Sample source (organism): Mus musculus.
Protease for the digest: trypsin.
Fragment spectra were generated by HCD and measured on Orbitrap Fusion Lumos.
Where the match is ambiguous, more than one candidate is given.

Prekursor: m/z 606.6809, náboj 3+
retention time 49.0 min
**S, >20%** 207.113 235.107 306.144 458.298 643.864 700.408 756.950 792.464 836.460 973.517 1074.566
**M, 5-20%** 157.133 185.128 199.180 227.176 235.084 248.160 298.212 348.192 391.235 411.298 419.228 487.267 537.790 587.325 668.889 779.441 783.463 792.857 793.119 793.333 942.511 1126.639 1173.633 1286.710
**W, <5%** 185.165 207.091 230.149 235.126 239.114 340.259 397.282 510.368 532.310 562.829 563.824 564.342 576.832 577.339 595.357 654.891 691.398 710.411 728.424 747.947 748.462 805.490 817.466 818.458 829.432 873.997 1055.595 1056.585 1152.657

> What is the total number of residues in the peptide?
Number of residues: 17.

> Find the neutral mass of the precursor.
Taking the proton mass 1.00728 off the m/z and then multiplying by 3 gives 1817.021 Da.

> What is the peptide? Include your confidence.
{"AYAILLVTHGPSHPITK": "high, 99%"}

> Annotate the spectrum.
a2 at 207.113, y15^2 at 792.464, y13^2 at 700.408, b2 at 235.107, b3 at 306.144, y8 at 836.460, y14^2 at 756.950, y12^2 at 643.864, y4 at 458.298, y10 at 1074.566, y9 at 973.517, y7 at 779.441, y11^2 at 587.325, internal AIL at 298.212, y10^2 at 537.790, y2 at 248.160, y9^2 at 487.267, y11 at 1173.633, internal IL at 227.176, b4 at 419.228, internal AI-CO at 157.133, internal AILL at 411.298, a4 at 391.235, internal AI at 185.128, y15-H2O^2 at 783.463, internal IL-CO at 199.180, y12 at 1286.710, internal YAI at 348.192, y16^2 at 873.997, y8-H2O at 818.458, y13-H2O^2 at 691.398, y5-H2O at 577.339, internal TH at 239.114, internal ILL at 340.259, y2-H2O at 230.149, y5 at 595.357, b5 at 532.310, y14-H2O^2 at 747.947

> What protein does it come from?
Histone-lysine N-methyltransferase Smyd1 (Smyd1, P97443), residues 419 to 435.

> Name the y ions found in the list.
y2, y4, y5, y7, y8, y9, y10, y11, y12, y13, y14, y15 and y16.

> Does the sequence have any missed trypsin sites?
No missed sites.